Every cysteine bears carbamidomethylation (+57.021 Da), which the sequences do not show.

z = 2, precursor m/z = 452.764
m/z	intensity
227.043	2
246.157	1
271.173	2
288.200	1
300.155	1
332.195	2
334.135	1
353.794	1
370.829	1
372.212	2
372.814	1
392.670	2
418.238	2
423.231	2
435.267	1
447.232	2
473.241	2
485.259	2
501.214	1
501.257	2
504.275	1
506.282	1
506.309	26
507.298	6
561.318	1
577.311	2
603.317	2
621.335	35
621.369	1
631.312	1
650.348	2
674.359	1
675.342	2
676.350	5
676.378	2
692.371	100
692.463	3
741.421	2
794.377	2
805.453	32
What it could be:
* VLADAFLR | 99%
Mods: none | Molecular formula: C42H69N11O11 | Share of listed intensity explained: 81% | Bonds covered: 6 of 7 | Protein: Chorismate synthase (aroC, B8H3W7) | Measured neutral mass: 903.513 Da | Specificity: one end was not made by the enzyme
Peak assignments: {"288.200": "y_2 +LR", "435.267": "y_3 +F", "506.309": "y_4 +A", "621.335": "y_5 +D", "692.371": "y_6 +A", "805.453": "y_7 +L", "271.173": "y_2-NH3", "418.238": "y_3-NH3", "603.317": "y_5-H2O", "674.359": "y_6-H2O", "675.342": "y_6-NH3", "300.155": "int LAD", "332.195": "int AFL"}

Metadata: Origin (species): Caulobacter vibrioides NA1000. Experimental condition: strain: NA1000; medium: PYE. The protein sample was treated with trypsin for digestion. The mass spectrometer used for acquisition was timsTOF Pro.